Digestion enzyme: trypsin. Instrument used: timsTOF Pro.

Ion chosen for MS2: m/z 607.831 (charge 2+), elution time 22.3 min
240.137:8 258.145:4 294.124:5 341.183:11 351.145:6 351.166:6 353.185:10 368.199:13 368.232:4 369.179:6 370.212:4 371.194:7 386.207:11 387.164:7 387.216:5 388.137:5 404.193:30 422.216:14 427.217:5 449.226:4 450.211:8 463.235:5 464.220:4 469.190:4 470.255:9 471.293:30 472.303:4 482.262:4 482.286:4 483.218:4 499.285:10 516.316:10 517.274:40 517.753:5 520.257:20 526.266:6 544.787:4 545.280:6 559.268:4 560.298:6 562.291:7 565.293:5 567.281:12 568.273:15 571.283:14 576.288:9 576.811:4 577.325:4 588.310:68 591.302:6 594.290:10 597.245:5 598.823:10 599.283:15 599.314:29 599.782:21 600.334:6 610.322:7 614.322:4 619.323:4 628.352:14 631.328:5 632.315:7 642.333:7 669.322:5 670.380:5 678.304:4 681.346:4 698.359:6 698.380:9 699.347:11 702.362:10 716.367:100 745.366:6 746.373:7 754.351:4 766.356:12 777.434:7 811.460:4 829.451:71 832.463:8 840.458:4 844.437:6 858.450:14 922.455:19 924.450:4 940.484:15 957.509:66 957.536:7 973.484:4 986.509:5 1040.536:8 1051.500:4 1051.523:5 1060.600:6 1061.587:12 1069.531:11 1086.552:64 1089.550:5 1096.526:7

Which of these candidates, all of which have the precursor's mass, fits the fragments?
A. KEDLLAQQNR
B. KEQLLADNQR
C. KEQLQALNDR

Choose C, KEQLQALNDR.

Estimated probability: 0.99
Interpreted peaks: b2-H2O = 240.137, b2 = 258.145, b6-NH3++ = 341.183, b3-NH3 = 369.179, internal EQL = 371.194, b3 = 386.207, y3-NH3 = 387.164, y3 = 404.193, y8-H2O++ = 470.255, a4 = 471.293, b4-NH3 = 482.262, b4 = 499.285, y4 = 517.274, y5-NH3 = 571.283, y5 = 588.310, precursor-H2O++ = 598.823, precursor-NH3++ = 599.314, b5-NH3 = 610.322, y6-H2O = 698.359, b6 = 698.380, y6-NH3 = 699.347, y6 = 716.367, b7 = 811.460, y7 = 829.451, y8-NH3 = 940.484, y8 = 957.509, b9 = 1040.536, y9-NH3 = 1069.531, y9 = 1086.552